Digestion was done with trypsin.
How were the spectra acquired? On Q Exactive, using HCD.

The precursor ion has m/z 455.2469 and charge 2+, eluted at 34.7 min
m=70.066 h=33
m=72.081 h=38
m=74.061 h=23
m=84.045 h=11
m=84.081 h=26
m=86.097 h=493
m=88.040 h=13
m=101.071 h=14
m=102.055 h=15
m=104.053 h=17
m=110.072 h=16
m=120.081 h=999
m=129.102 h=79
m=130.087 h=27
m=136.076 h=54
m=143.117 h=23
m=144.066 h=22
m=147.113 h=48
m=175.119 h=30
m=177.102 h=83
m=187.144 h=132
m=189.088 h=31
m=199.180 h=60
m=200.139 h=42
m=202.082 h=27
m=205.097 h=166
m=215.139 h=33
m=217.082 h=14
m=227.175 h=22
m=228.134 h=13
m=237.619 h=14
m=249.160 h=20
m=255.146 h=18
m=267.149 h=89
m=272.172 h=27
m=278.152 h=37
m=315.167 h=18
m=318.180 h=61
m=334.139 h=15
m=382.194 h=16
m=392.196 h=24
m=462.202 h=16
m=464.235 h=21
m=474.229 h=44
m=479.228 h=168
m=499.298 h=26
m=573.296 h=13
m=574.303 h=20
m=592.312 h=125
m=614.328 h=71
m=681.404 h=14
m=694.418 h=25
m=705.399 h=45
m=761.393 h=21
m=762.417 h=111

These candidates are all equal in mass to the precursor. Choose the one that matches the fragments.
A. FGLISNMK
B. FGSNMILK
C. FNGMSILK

A = FGLISNMK. Matches among the b and y ions: 9 for A, 4 for B and 2 for C.

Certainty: secure, 99%
Peak labels:
immonium F	120.081
immonium L/I	86.097
y4	479.228
b2	205.097
y5	592.312
y7	762.417
a2	177.102
y1-H2O	129.102
b6-H2O	614.328
b3	318.180
int LI-CO	199.180
y1	147.113
y6	705.399
y2	278.152
int SN	202.082
y1-NH3	130.087
immonium K-NH3	84.081
y3	392.196
int LI	227.175
y5-H2O	574.303
int ISN	315.167
immonium M	104.053
y4-NH3	462.202